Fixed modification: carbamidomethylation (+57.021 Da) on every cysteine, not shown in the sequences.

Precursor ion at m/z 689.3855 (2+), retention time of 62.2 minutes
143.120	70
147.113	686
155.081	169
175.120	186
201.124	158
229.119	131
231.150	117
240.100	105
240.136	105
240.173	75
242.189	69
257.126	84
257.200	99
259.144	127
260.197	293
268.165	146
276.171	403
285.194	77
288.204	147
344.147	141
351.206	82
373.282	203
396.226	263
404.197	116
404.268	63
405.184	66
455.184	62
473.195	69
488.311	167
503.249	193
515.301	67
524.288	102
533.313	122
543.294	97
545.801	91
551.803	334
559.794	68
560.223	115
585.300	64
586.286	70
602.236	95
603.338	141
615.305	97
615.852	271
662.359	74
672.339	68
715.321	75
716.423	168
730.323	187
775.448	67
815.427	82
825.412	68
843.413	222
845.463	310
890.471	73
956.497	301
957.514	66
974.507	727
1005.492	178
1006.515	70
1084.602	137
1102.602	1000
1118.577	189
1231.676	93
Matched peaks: y1 147.113, internal-ID-CO 201.124, internal-ID 229.119, y2-H2O 242.189, internal-KK 257.200, b2-NH3 259.144, y2 260.197, b2 276.171, internal-IDD 344.147, y3 373.282, b3 404.268, y4 488.311, b8(2+) 503.249, b4-H2O 515.301, b4 533.313, y9-NH3(2+) 543.294, y9(2+) 551.803, b9(2+) 559.794, y5 603.338, y10(2+) 615.852, b5 662.359, y6 716.423, y7 845.463, b7 890.471, y8-H2O 956.497, y8 974.507, b8 1005.492, y9-H2O 1084.602, y9 1102.602, b9 1118.577, b10 1231.676
Match: FKKEEIDDLLK - 99%
Error: +1.0 ppm | Backbone bonds with an ion: 10 of 10 | Measured neutral mass: 1376.756 Da

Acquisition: Sampled organism(s): Bombyx mori. The sample: material: whole animal; time: pupa, day 3 post-pupation; stage: pupa. Protein digestion was performed with trypsin. For these measurements the instrument was Orbitrap Exploris 480 and fragmentation was done by HCD.